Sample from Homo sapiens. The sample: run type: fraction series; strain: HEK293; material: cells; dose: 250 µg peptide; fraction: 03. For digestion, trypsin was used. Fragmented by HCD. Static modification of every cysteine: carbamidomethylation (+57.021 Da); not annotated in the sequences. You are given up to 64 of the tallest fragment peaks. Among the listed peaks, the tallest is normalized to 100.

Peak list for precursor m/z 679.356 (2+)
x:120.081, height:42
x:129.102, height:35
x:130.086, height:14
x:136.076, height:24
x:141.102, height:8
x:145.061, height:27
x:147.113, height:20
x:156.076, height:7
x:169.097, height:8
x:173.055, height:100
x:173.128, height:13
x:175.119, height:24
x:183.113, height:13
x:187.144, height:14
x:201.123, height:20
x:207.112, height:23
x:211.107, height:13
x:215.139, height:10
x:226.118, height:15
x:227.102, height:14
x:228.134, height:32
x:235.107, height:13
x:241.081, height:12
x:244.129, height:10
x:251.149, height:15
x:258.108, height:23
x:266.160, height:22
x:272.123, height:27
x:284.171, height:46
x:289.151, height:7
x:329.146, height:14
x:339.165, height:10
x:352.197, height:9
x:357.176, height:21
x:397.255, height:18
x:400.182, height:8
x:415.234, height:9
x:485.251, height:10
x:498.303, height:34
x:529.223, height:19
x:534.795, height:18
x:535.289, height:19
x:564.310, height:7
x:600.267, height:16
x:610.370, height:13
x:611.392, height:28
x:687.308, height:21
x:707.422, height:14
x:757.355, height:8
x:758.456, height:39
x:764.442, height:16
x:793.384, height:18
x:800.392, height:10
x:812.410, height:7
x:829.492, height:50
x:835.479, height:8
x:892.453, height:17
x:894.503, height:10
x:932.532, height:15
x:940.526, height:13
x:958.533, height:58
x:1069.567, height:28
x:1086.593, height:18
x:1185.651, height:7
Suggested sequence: (+43.01)-EVQEAFLTLHK
Confidence: 99%
Molecular formula: C61H96N16O19 | Cleavages seen: 10 of 10 | Protein match: Alpha-ketoglutarate-dependent dioxygenase FTO (FTO, Q9C0B1) | Residues: 64-74 | Neutral mass: 1356.697 Da | Order not shown by the fragments: none
Fragment assignments:
b1 173.055
y8 958.533
y7 829.492
y2 284.171
immonium F 120.081
y6 758.456
y1-H2O 129.102
y4 498.303
internal-VQ 228.134
y9-NH3 1069.567
y5 611.392
b2 272.123
a1 145.061
internal-QE 258.108
y2-H2O 266.160
internal-VQE 357.176
y1 147.113
b4 529.223
y9-NH3 2+ 535.289
y9 1086.593
y3 397.255
y9-H2O 2+ 534.795
b5 600.267
internal-LH 251.149
internal-QEA 329.146
y1-NH3 130.086
internal-LT-CO 187.144
y8-H2O 940.526
internal-LT 215.139
internal-VQE-H2O 339.165
a2 244.129
internal-TLH 352.197
b3 400.182
y10 1185.651